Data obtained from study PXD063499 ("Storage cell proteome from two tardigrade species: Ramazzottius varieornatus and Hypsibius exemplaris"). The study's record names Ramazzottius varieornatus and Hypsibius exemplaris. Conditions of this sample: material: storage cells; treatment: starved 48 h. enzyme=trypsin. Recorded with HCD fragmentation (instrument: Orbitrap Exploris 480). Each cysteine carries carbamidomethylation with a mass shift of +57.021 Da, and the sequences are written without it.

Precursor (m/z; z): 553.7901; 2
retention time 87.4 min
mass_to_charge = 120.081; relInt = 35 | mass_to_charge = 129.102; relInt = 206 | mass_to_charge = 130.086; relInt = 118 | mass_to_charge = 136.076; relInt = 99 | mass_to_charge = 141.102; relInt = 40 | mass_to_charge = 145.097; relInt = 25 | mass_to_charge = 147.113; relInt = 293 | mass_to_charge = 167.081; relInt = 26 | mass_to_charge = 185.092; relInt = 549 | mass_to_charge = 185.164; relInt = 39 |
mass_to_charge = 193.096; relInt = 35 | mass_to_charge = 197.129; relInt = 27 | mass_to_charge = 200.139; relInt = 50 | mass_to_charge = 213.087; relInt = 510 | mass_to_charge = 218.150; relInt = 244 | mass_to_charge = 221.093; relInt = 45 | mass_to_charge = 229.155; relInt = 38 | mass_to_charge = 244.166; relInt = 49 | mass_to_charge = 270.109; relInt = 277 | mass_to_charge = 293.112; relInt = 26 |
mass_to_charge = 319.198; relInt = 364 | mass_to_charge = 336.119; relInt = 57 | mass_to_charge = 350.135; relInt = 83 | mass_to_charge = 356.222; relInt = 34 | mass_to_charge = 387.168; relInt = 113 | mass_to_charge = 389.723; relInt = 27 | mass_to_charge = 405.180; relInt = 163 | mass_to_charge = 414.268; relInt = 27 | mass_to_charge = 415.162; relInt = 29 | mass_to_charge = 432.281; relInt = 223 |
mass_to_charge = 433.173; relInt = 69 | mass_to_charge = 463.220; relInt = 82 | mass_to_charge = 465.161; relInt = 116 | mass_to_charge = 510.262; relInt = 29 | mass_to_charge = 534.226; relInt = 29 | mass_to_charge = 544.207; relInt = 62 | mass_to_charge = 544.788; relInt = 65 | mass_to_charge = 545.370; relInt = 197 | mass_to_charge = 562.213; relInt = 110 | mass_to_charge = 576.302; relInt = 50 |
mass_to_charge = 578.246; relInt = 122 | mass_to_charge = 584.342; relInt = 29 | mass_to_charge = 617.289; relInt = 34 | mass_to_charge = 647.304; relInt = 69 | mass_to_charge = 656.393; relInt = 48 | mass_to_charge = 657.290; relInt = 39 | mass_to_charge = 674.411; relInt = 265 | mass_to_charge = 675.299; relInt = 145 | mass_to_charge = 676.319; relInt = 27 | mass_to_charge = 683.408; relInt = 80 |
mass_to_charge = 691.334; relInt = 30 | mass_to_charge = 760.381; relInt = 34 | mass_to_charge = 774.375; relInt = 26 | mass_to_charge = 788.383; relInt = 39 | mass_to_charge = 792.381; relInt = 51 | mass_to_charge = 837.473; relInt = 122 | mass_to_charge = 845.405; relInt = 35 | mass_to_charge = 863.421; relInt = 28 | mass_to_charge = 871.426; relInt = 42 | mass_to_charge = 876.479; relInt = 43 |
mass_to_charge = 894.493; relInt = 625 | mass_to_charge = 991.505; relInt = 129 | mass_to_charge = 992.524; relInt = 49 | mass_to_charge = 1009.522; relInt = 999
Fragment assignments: 1009.522 (y9) | 894.493 (y8) | 185.092 (a2) | 213.087 (b2) | 319.198 (y3) | 147.113 (y1) | 270.109 (b3) | 674.411 (y6) | 218.150 (y2) | 432.281 (y4) | 129.102 (y1-H2O) | 545.370 (y5) | 405.180 (a4) | 675.299 (b6) | 991.505 (y9-H2O) | 837.473 (y7) | 130.086 (y1-NH3) | 465.161 (internal DGYE) | 562.213 (b5) | 136.076 (imm Y) | 350.135 (internal GYE) | 463.220 (internal GYEL) | 647.304 (a6) | 433.173 (b4) | 544.788 (precursor-H2O++) | 544.207 (b5-H2O) | 336.119 (internal DGY) | 200.139 (y2-H2O) | 656.393 (y6-H2O) | 221.093 (internal GY) | 876.479 (y8-H2O) | 871.426 (b8-H2O) | 788.383 (b7) | 657.290 (b6-H2O) | 193.096 (internal GY-CO) | 415.162 (b4-H2O) | 414.268 (y4-H2O) | 293.112 (internal YE)
Assignment: PDGYELLTAK
Est. probability: 0.99
Mods: none; Formula: C50H79N11O17; Precursor error: +0.1 ppm; Bond coverage: 9 of 9; Measured neutral mass: 1105.566 Da; Specificity: one end was not made by the enzyme; Stretches of unproven order: none